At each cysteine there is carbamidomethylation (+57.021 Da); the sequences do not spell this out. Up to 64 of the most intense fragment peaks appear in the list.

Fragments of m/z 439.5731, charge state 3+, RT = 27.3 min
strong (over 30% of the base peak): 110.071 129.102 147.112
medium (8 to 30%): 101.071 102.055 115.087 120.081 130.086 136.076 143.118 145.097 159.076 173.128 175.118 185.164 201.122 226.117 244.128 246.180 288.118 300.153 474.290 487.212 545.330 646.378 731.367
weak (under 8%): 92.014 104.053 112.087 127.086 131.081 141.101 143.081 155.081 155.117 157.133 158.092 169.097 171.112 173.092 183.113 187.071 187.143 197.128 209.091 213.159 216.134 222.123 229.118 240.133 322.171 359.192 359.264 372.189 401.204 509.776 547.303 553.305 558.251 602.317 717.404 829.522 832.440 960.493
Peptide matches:
#1 IDKQDATADIVK [confident, 99%]
Modifications: none | Formula: C56H97N15O21 | Error: -0.7 ppm | Share of listed intensity explained: 54% | Source protein: Translation initiation factor IF-2, chloroplastic (PANT1444_LOCUS15915, A0A7S0F1A9) | Protein's organism: Phaeocystis antarctica | Residues whose order the peaks leave open: D5-A6
Peak assignments: 129.102: y1-H2O, 147.112: y1, 130.086: y1-NH3, 226.117: int. ATA-H2O, 246.180: y2, 201.122: a2, 545.330: y5, 288.118: int. DAT, 646.378: y6, 101.071: imm. Q, 244.128: int. ATA, 300.153: int. ADI, 474.290: y4, 487.212: int. DKQD, 229.118: b2, 832.440: y8, 359.264: y3, 960.493: y9, 401.204: int. TADI, 602.317: y11²⁺, 372.189: int. DKQ

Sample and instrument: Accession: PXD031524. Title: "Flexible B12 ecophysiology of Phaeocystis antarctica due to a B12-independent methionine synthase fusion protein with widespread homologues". Material from Phaeocystis antarctica was analysed. Protease used: trypsin. What were the spectra measured on? Q Exactive.